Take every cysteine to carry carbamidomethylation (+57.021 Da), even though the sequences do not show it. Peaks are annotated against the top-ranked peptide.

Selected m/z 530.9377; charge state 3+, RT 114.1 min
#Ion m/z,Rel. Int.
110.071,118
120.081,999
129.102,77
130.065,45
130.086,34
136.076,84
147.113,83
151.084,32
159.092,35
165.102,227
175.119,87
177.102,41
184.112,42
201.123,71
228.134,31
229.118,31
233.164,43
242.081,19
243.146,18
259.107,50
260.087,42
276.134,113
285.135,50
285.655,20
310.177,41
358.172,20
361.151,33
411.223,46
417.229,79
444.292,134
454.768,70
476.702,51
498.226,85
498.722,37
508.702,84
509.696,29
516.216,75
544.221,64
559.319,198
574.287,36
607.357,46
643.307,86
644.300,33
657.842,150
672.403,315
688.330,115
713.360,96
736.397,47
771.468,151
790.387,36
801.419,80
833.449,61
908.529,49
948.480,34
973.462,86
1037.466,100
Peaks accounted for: 147.113 (y1+), 310.177 (y2+), 411.223 (y3+), 574.287 (y4+), 688.330 (y5+), 801.419 (y6+), 948.480 (y7+), 243.146 (b2+), 358.172 (b3+), 790.387 (b6+), 129.102 (y1-H2O+), 130.086 (y1-NH3+), 120.081 (Imm-F), 136.076 (Imm-Y), 159.092 (Imm-W)
Candidate: NKDWVFINYTYK
Assignment confidence: 99%
Molecular formula: C77H107N17O20
Theoretical neutral mass: 1589.7878 Da
Precursor mass error: +2.2 ppm
Bonds covered: 9 of 11
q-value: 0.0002
Source protein: Serine/threonine-protein kinase 38 (STK38, Q15208)
Protein's organism: Homo sapiens
Residues the ladder does not order: N1-K2, W4-V5

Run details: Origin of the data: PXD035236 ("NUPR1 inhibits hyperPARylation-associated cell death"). Species: Homo sapiens. Experimental condition: strain: MiaPaCa-2; material: cell lysate immunoprecipitate; genotype: Flag-NUPR1 overexpression; treatment: glucose starvation; time: 24 h; extract: anti-Flag immunoprecipitation. The peptides result from digestion with trypsin. Instrument and fragmentation method: Q Exactive Plus, HCD.